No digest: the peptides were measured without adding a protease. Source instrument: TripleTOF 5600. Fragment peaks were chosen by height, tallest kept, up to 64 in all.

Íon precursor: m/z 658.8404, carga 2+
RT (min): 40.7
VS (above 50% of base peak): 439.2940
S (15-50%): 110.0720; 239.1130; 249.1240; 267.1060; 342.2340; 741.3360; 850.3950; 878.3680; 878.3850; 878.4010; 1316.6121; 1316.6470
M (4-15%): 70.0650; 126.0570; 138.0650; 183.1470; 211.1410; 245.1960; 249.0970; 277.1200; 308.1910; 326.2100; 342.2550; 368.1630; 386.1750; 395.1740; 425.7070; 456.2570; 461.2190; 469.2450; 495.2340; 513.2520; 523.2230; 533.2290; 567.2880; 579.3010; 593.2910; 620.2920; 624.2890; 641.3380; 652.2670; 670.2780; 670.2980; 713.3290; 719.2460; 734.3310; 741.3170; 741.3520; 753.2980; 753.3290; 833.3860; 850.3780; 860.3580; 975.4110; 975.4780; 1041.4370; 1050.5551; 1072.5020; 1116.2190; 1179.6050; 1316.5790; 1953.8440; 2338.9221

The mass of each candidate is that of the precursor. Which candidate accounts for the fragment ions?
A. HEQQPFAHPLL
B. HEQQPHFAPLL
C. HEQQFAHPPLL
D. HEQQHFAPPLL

HEQQFAHPPLL, option C. Count of matched b and y ions: 8 for A, 8 for B, 12 for C and 10 for D.

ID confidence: very strong
Peak annotations: 70.0650 = imm P | 110.0720 = imm H | 183.1470 = internal PL-CO | 211.1410 = internal PL | 239.1130 = a2 | 249.0970 = b2-H2O | 267.1060 = b2 | 342.2340 = y3 | 395.1740 = b3 | 439.2940 = y4 | 523.2230 = b4 | 533.2290 = internal EQQF | 593.2910 = b10 2+ | 670.2980 = b5 | 713.3290 = a6 | 741.3360 = b6 | 850.3950 = a7 | 878.3850 = b7 | 1050.5551 = y9 | 1072.5020 = b9 | 1179.6050 = y10